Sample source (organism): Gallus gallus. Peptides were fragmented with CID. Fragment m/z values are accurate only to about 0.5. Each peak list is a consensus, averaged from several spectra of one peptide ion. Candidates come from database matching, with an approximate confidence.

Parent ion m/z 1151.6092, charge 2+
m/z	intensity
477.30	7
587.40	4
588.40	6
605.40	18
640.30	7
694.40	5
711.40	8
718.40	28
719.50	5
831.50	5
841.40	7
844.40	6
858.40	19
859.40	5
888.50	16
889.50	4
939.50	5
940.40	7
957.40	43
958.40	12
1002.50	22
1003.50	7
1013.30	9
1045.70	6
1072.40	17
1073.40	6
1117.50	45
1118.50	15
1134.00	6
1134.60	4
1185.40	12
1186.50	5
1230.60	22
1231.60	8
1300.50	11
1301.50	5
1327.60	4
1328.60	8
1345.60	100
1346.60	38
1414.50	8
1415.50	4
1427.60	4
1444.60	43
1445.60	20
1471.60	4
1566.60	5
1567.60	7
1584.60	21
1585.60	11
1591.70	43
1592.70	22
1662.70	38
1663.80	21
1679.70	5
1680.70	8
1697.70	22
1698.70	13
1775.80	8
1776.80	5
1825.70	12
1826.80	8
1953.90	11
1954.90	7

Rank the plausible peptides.
1) VLGQEIAFVDIDNGIIQQAMK [firm]

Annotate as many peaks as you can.
477.30 (y4) | 605.40 (y5) | 718.40 (y6) | 831.50 (y7) | 1002.50 (y9) | 1117.50 (y10) | 1230.60 (y11) | 1345.60 (y12) | 1444.60 (y13) | 1591.70 (y14) | 1662.70 (y15) | 1775.80 (y16) | 1045.70 (y19²⁺) | 640.30 (b6) | 711.40 (b7) | 858.40 (b8) | 957.40 (b9) | 1072.40 (b10) | 1185.40 (b11) | 1300.50 (b12) | 1414.50 (b13) | 1471.60 (b14) | 1584.60 (b15) | 1697.70 (b16) | 1825.70 (b17) | 1953.90 (b18) | 1327.60 (y12-H2O) | 1328.60 (y12-NH3) | 1427.60 (y13-NH3) | 694.40 (b7-NH3) | 841.40 (b8-NH3) | 939.50 (b9-H2O) | 940.40 (b9-NH3) | 1566.60 (b15-H2O) | 1567.60 (b15-NH3) | 1679.70 (b16-H2O) | 1680.70 (b16-NH3) | 888.50 (y8 or y16²⁺) | 719.50 (y6 iso1) | 859.40 (b8 iso1) | 958.40 (b9 iso1) | 1003.50 (y9 iso1) | 1073.40 (b10 iso1) | 1118.50 (y10 iso1) | 1186.50 (b11 iso1) | 1231.60 (y11 iso1) | 1301.50 (b12 iso1) | 1346.60 (y12 iso1) | 1415.50 (b13 iso1) | 1445.60 (y13 iso1) | 1585.60 (b15 iso1) | 1592.70 (y14 iso1) | 1663.80 (y15 iso1) | 1698.70 (b16 iso1) | 1776.80 (y16 iso1) | 1826.80 (b17 iso1) | 1954.90 (b18 iso1)

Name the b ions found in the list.
b6, b7, b8, b9, b10, b11, b12, b13, b14, b15, b16, b17 and b18.

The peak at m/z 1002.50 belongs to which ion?
The m/z 1002.50 peak is y9, meaning the last 9 residues (NGIIQQAMK), charge 1+.

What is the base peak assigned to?
At m/z 1345.60: y12, corresponding to the last 12 residues (DIDNGIIQQAMK), charge 1+.